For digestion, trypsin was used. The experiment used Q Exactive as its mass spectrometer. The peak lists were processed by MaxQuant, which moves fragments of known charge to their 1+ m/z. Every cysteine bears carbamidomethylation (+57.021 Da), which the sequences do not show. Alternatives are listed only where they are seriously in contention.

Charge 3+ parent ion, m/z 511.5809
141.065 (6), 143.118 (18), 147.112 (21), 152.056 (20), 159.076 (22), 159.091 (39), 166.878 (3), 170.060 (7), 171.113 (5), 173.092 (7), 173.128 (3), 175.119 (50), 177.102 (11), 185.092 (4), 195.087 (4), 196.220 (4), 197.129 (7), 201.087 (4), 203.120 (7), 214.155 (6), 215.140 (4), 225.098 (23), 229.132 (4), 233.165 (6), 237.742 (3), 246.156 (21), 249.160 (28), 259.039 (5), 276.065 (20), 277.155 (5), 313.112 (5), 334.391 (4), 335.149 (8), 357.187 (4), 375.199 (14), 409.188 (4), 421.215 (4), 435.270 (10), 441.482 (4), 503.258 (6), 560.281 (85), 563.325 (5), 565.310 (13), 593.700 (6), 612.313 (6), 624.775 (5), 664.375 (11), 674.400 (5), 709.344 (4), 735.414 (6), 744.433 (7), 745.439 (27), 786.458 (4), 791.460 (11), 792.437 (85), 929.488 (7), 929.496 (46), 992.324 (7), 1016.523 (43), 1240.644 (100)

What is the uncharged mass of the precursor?
1531.721 Da. Working: subtract the proton mass 1.00728 from the m/z, then multiply by 3.

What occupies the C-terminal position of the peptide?
Residue: arginine (R).

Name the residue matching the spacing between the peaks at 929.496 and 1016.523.
The step is 87.027; serine (S) has residue mass 87.032 and matches it.

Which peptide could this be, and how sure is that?
  DCQISHGATQFLR	99%

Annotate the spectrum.
173.092 → AT internal
175.119 → y1
195.087 → HG internal
225.098 → SH internal
276.065 → b2
435.270 → y3
563.325 → y4
565.310 → y10²⁺
664.375 → y5
709.344 → y12²⁺
735.414 → y6
792.437 → y7
929.496 → y8
1016.523 → y9
1240.644 → y11-NH3

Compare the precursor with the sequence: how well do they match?
A theoretical m/z of 511.5807 puts the error at +0.5 ppm.

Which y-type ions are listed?
y1, y3, y4, y5, y6, y7, y8, y9, y10 and y12.

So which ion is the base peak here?
m/z 1240.644 is labelled y11-NH3, which refers to the last 11 residues (QISHGATQFLR), charge 1+ after loss of ammonia.